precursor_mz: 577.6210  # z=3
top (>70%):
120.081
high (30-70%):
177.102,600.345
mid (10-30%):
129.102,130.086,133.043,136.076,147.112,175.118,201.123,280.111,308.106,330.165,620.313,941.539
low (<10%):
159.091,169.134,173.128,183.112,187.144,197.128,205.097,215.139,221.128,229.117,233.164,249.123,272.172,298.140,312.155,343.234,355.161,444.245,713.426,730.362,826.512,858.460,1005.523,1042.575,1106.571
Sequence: GFC[Carbamidomethyl]FITFKEEEPVK (very strong, 99%)
PTMs: carbamidomethylation on C3
Error: +1.5 ppm
Intensity explained: 48%
Cleavages seen: 7 of 13
Source protein: Heterogeneous nuclear ribonucleoprotein D0 (HNRNPD, Q14103)
Protein positions: 224-237
Measured neutral mass: 1729.841 Da
Order not shown by the fragments: G1-F2, C3-I5, P12-V13
Peak assignments: 147.112 (y1 +K) | 343.234 (y3 +PV) | 730.362 (y6 +EEE) | 858.460 (y7 +K) | 1005.523 (y8 +F) | 1106.571 (y9 +T) | 205.097 (b2 +GF) | 129.102 (y1-H2O) | 130.086 (y1-NH3) | 177.102 (a2) | 120.081 (F immonium) | 133.043 (C(cam) immonium)
Likely also present: ITDLLPNITR, charge 2, m/z 578.34; its peaks: 175.118 (y1) | 215.139 (b2) | 330.165 (b3) | 600.345 (y5) | 713.426 (y6) | 826.512 (y7) | 941.539 (y8)

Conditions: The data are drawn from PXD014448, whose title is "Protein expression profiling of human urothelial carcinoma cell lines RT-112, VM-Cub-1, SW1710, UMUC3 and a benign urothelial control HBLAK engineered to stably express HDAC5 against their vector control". Sample from Homo sapiens. Sample conditions: strain: VM-CUB-1; material: cultured cells; genotype: HDAC5 overexpression (lentiviral); health: urothelial carcinoma; medium: DMEM GlutaMAX with 10% fetal calf serum. Digestion enzyme: trypsin. Instrument: Q Exactive; fragmentation: HCD.